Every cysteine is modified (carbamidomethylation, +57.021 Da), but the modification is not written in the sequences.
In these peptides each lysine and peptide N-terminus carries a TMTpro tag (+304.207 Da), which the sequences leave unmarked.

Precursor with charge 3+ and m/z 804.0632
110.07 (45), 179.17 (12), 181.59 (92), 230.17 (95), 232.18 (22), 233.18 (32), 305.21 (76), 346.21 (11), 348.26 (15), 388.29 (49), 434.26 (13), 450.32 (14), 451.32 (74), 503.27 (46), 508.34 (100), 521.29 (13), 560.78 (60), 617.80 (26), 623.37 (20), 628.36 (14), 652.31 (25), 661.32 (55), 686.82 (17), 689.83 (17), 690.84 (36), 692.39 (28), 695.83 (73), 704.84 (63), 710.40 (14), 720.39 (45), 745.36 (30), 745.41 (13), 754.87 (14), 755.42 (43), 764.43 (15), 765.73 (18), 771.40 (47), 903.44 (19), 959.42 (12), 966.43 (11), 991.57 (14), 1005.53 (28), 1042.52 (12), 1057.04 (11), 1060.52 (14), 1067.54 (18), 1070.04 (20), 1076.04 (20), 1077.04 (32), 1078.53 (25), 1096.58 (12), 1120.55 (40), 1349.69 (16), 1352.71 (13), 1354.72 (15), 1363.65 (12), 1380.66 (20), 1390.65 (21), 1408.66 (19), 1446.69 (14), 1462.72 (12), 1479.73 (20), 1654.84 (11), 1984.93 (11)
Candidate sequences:
* ERTAQDDNSS(+79.97)VLSDGK, 0.45
* ERTAQDDNSSVLS(+79.97)DGK, 0.45
* ERTAQDDNS(+79.97)SVLSDGK, 0.10
Ion assignments for the leading candidate:
110.07 45 unknown
179.17 12 unknown
181.59 92 unknown
230.17 95 unknown
232.18 22 unknown
233.18 32 unknown
305.21 76 tag ion
346.21 11 b3 2+
348.26 15 unknown
388.29 49 unknown
434.26 13 b1
450.32 14 unknown
451.32 74 y1
503.27 46 b6 2+
508.34 100 y2
521.29 13 unknown
560.78 60 b7 2+
617.80 26 b8 2+
623.37 20 y3
628.36 14 unknown
652.31 25 b9-H2O 2+
661.32 55 b9 2+
686.82 17 unknown
689.83 17 unknown
690.84 36 unknown
692.39 28 y4-H2O
695.83 73 b10-H3PO4 2+
704.84 63 unknown
710.40 14 y4
720.39 45 unknown
745.36 30 b11-H3PO4 2+
745.41 13 b4-NH3
754.87 14 unknown
755.42 43 unknown
764.43 15 unknown
765.73 18 unknown
771.40 47 parent-H3PO4 3+
903.44 19 unknown
959.42 12 unknown
966.43 11 unknown
991.57 14 y7-H3PO4
1005.53 28 b6
1042.52 12 unknown
1057.04 11 unknown
1060.52 14 unknown
1067.54 18 unknown
1070.04 20 unknown
1076.04 20 unknown
1077.04 32 unknown
1078.53 25 unknown
1096.58 12 unknown
1120.55 40 b7
1349.69 16 unknown
1352.71 13 unknown
1354.72 15 unknown
1363.65 12 unknown
1380.66 20 unknown
1390.65 21 b10-H3PO4
1408.66 19 unknown
1446.69 14 unknown
1462.72 12 unknown
1479.73 20 unknown
1654.84 11 unknown
1984.93 11 unknown

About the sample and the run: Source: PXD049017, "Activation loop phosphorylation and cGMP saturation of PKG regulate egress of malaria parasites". The biological source of the sample is Plasmodium falciparum 3D7. Sample details: strain: 3D7; material: schizonts; treatment: compound 2 for 2 h then washout for 15 min; extract: phosphopeptides (SMOAC TiO2 and Fe-NTA), high pH reversed-phase fraction; tmt mix: PKG-GFP control, pkg T695A and pkg T695E lines (rapamycin treated), 3 biological x 2 technical replicates; fraction: 4. Digestion: trypsin. Mass spectrometer Orbitrap Eclipse, fragmentation HCD.